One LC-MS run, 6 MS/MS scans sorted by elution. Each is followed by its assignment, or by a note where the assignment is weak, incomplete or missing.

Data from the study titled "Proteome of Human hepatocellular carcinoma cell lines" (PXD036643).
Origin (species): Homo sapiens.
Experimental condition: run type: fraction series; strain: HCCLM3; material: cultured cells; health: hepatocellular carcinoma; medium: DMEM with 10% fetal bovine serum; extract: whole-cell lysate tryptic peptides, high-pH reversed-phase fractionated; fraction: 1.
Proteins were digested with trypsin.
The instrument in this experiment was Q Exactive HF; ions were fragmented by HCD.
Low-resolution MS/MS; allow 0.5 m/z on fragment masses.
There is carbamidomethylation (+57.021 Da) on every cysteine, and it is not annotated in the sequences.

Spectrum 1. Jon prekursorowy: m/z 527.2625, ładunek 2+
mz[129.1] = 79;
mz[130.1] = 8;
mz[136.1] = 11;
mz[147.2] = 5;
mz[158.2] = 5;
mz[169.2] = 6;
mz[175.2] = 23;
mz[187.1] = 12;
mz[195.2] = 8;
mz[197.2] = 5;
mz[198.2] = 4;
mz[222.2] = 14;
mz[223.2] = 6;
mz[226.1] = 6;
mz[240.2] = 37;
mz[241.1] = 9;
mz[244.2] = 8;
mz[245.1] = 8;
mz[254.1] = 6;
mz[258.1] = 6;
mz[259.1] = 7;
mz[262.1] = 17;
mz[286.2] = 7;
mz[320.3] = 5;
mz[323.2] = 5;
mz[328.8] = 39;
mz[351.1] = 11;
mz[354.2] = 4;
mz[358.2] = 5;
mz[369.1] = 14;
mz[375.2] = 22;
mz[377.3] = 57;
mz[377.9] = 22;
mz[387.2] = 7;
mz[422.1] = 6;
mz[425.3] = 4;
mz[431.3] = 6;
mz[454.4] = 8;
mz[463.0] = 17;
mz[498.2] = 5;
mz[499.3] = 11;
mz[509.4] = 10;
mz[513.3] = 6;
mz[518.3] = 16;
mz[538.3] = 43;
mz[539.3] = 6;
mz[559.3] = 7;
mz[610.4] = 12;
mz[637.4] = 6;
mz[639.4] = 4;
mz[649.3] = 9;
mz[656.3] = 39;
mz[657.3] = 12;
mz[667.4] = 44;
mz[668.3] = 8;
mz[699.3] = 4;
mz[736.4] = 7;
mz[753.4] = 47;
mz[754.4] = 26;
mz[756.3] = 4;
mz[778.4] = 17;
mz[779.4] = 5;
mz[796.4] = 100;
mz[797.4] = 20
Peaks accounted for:
136.1 → imm Y
158.2 → y1-NH3+
175.2 → y1+
240.2 → b2-H2O+
244.2 → y2-H2O+
245.1 → y2-NH3+
258.1 → b2+
262.1 → y2+
358.2 → y3-NH3+
369.1 → b3-H2O+
375.2 → y3+
387.2 → b3+
463.0 → y7++
498.2 → b4-H2O+
499.3 → b4-NH3+
518.3 → parent-H2O++
538.3 → y4+
539.3 → y4+ iso1
649.3 → y5-H2O+
667.4 → y5+
668.3 → y5+ iso1
778.4 → y6-H2O+
796.4 → y6+
797.4 → y6+ iso1
Candidate peptides:
1. EKEEYISR	0.99

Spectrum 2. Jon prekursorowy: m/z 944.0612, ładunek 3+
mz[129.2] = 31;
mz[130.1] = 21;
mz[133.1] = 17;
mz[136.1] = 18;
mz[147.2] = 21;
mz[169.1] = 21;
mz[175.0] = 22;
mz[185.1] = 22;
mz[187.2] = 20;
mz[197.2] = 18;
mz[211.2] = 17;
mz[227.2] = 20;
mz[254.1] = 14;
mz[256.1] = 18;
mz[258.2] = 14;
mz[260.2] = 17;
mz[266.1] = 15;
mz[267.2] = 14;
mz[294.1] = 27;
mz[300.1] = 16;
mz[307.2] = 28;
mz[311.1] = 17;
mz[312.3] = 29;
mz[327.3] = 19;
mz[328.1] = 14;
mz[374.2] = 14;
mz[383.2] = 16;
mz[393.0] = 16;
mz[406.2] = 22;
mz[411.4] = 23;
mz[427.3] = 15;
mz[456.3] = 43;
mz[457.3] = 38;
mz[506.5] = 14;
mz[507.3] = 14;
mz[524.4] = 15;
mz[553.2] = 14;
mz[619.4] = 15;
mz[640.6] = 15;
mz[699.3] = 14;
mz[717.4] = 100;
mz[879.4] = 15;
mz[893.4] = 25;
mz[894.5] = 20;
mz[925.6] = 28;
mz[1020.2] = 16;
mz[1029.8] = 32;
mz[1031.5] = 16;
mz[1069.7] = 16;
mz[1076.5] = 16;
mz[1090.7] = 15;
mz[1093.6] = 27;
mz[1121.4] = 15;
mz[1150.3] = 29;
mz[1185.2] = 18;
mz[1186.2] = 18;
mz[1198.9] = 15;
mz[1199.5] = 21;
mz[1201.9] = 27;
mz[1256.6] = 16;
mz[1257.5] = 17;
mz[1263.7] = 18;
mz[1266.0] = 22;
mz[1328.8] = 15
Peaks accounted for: nothing assigned
Candidate peptides: no confident match

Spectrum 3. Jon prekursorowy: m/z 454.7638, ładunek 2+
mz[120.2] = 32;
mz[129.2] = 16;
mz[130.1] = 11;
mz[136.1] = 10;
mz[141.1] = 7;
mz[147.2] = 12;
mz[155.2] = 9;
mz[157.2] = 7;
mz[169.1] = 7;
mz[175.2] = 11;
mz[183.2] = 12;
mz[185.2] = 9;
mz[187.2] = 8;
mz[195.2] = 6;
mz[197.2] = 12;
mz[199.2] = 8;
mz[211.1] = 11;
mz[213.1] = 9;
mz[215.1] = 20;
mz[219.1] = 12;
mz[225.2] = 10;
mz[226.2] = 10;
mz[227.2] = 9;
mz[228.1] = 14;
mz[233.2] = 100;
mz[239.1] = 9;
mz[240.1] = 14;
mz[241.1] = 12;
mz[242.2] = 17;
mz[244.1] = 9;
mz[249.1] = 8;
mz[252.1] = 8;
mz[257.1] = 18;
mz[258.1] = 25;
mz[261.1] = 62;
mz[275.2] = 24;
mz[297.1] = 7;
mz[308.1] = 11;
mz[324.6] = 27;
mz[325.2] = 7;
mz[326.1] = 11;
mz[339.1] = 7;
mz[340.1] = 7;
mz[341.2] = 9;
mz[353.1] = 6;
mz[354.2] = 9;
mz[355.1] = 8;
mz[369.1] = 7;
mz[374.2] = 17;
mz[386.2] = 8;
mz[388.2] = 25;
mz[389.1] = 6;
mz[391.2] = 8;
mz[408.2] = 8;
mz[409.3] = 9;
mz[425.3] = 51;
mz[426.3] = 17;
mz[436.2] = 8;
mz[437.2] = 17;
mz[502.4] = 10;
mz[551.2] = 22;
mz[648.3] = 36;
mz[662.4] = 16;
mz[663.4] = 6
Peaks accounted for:
120.2 → imm F
136.1 → imm Y
147.2 → y1+
233.2 → a2+
257.1 → y2-H2O+
258.1 → y2-NH3+
261.1 → b2+
275.2 → y2+
388.2 → y3+
389.1 → y3+ iso1
551.2 → y4+
648.3 → y5+
Candidate peptides:
1. LFPYIQK	0.90

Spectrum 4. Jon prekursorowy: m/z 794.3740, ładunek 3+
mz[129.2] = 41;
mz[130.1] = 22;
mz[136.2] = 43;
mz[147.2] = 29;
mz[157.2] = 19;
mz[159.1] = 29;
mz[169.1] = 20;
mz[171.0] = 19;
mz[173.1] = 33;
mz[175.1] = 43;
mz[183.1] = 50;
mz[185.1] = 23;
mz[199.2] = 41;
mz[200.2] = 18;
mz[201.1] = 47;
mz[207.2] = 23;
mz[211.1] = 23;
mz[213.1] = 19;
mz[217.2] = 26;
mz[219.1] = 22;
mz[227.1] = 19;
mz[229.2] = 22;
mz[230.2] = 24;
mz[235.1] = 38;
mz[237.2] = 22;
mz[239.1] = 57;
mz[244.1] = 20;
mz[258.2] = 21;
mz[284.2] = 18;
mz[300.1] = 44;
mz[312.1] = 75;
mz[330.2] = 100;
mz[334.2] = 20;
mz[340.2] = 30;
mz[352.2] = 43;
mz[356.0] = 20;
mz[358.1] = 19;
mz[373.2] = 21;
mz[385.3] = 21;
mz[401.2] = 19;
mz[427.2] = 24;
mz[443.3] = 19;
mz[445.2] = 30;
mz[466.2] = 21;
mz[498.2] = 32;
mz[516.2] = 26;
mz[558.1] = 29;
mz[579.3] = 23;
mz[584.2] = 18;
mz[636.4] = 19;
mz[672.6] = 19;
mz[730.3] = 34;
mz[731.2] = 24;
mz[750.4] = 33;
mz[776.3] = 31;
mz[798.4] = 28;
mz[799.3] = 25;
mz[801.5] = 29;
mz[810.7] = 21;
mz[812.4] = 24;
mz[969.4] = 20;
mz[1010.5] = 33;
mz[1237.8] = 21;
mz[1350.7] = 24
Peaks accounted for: nothing assigned
Candidate peptides: unassigned

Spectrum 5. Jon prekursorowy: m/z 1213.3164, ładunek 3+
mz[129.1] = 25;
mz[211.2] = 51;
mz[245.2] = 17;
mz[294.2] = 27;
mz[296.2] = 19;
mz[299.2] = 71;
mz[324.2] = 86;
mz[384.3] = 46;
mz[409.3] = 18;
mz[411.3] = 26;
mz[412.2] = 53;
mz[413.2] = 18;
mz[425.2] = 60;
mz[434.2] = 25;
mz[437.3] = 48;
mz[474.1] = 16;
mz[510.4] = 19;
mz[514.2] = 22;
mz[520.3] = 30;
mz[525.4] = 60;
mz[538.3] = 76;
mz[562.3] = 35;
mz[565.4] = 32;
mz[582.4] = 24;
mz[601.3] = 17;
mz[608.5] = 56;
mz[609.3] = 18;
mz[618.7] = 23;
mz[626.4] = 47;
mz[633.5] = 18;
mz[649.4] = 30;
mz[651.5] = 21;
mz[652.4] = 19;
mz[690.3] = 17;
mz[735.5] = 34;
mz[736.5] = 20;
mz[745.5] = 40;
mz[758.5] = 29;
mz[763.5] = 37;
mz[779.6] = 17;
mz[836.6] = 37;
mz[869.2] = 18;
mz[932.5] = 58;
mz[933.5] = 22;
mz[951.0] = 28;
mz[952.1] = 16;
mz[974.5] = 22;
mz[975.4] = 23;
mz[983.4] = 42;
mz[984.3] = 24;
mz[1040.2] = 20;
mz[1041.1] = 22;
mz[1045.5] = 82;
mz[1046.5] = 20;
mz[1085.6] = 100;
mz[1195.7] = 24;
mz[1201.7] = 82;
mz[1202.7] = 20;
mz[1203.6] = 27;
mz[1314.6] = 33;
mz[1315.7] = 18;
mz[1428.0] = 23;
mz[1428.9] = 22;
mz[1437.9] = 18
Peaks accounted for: nothing assigned
Candidate peptides: unknown

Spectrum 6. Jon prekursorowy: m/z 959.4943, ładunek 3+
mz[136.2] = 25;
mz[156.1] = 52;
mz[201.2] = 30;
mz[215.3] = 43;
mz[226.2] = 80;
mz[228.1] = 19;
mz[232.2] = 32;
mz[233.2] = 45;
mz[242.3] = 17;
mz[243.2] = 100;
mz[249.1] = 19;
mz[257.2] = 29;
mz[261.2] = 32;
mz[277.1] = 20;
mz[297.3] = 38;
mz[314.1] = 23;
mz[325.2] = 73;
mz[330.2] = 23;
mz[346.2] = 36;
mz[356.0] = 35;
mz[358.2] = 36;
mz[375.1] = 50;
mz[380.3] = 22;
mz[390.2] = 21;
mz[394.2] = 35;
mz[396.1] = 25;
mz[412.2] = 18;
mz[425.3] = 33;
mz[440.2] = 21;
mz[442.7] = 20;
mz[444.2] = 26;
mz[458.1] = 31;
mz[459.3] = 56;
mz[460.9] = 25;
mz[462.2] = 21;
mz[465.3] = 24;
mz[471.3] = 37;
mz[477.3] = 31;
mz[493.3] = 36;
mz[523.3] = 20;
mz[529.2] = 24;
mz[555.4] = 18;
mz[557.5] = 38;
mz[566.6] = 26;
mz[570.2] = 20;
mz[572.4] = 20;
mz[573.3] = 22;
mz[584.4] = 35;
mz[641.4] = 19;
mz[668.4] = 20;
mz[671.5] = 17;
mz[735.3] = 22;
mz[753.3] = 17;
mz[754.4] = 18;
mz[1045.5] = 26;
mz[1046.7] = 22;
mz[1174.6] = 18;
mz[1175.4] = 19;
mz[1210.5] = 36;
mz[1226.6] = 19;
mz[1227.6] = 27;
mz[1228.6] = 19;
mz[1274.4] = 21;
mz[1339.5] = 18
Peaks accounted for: nothing assigned
Candidate peptides: no confident match